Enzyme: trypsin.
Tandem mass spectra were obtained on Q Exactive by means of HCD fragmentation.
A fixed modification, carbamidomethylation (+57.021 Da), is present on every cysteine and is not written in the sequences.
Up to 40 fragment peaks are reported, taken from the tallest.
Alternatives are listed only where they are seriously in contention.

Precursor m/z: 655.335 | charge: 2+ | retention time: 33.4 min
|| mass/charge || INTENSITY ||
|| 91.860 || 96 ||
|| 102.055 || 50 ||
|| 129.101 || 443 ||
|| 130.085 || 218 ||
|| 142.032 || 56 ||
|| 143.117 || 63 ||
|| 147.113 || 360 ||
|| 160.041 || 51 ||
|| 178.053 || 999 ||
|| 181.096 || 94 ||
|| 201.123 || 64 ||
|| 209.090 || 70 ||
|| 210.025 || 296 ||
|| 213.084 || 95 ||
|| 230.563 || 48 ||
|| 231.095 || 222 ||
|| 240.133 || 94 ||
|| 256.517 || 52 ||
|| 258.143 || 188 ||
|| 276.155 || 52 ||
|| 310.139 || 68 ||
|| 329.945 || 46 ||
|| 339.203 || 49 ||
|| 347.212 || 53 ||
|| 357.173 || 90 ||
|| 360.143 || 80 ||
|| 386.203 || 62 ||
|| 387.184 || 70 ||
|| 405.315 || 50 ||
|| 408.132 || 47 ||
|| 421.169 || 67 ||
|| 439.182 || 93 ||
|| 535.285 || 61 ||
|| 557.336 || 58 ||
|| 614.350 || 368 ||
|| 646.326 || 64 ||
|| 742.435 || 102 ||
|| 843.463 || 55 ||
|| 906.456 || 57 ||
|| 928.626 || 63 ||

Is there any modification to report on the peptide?
Yes, specifically cyclisation to pyroglutamate on the N-terminus.

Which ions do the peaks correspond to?
147.11 -> y1, 276.16 -> y2, 614.35 -> y5, 209.09 -> b2, 310.14 -> b3, 439.18 -> b4, 906.46 -> b8, 129.10 -> y1-H2O, 130.09 -> y1-NH3, 258.14 -> y2-H2O, 386.20 -> y3-H2O, 387.18 -> y3-NH3, 421.17 -> b4-H2O, 181.10 -> a2, 646.33 -> precursor-H2O++, 339.20 -> int(PIQ), 360.14 -> int(TEE), 102.06 -> E immonium

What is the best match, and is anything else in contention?
[Gln->pyro-Glu]-QPTEEKPIQEK
Estimated probability: 99%